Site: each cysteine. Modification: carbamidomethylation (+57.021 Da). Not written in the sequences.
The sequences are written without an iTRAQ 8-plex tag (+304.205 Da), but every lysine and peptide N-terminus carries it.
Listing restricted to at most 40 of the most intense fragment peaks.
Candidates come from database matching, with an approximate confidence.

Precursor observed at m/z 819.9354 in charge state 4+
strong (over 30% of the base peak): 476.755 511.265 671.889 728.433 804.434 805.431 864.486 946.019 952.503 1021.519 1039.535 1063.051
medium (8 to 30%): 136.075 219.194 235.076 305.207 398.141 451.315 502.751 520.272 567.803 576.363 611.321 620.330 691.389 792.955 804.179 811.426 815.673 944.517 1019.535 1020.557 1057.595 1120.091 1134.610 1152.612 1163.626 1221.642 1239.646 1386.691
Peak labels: 451.315 -> y1 +K | 944.517 -> y7 | 1057.595 -> y8 +L | 671.889 -> y11^2+ +TAL | 728.433 -> y12^2+ +I | 864.486 -> y15^2+ +SGQ | 946.019 -> y16^2+ +Y | 1019.535 -> y17^2+ +M[Oxidation] | 1063.051 -> y18^2+ +S | 576.363 -> b3 +TAV | 691.389 -> b4 +D | 805.431 -> b5 +N | 952.503 -> b6 +F | 1039.535 -> b7 +S | 1152.612 -> b8 +L | 1239.646 -> b9 +S | 1386.691 -> b10 +M[Oxidation] | 1021.519 -> b7-18 | 1134.610 -> b8-18 | 1221.642 -> b9-18 | 815.673 -> prec-17^4+ | 235.076 -> internal SM[Oxidation] | 136.075 -> immonium Y
Matches: {"TAVDNFSLSM[Oxidation]YSGQITALLGHNGAGK": "99%"}
Modified residues: oxidation on M10
Elemental formula: C129[13C]14H230N38[15N]2O45S
Backbone bonds with an ion: 14 of 25
From protein: ABC transporter domain-containing protein (PHATRDRAFT_23497, B7GBX2)
Residues: 617-642
Taxon: Phaeodactylum tricornutum
Neutral mass: 3275.712 Da

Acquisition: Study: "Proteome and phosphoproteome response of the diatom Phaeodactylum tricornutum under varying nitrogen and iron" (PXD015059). Sampled organism(s): Phaeodactylum tricornutum. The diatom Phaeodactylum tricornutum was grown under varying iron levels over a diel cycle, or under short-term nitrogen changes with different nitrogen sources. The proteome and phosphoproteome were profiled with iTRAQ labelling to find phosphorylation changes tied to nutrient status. The sample: material: cells. Cleavage enzyme: trypsin. Data were collected on LTQ Orbitrap Velos.